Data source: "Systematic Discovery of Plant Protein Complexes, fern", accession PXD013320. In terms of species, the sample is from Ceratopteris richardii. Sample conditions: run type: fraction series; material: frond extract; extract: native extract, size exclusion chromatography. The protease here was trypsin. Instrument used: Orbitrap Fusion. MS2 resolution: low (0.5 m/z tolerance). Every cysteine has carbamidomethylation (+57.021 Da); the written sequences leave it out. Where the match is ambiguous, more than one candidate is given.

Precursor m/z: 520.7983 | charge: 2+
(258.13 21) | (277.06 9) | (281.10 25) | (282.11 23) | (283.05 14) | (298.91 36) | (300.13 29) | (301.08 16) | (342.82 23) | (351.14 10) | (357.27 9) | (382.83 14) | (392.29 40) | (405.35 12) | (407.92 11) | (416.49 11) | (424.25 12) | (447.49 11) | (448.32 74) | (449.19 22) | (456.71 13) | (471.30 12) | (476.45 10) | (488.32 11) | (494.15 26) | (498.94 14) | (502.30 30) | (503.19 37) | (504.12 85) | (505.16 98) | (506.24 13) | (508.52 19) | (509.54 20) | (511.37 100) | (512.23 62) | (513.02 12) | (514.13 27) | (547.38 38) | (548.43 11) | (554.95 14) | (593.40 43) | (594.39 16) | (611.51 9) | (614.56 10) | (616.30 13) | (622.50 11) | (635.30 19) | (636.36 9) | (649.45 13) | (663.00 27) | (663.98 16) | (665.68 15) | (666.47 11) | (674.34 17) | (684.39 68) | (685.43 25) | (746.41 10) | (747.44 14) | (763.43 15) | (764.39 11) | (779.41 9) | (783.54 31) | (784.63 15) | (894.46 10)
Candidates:
  SGIVHVPFGK, 99%
Chemical formula: C49H77N13O12; Calculated mass: 1039.5815 Da; Cleavages seen: 6 of 9; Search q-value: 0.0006; Measured neutral mass: 1039.582 Da; Order not fixed by the main ion series: S1-I3, F8-G9
Identified fragments: {"p-H2O++": 511.37, "y4+": 448.32, "y6+": 684.39, "b6+": 593.40, "y7++": 392.29, "y5+": 547.38, "y7+": 783.54, "y6+ M+1": 685.43, "y6++": 342.82, "y4+ M+1": 449.19, "b3+": 258.13, "b6+ M+1": 594.39, "y7+ M+1": 784.63, "y5+ M+1": 548.43, "y3+": 351.14, "b9+": 894.46, "b4+": 357.27}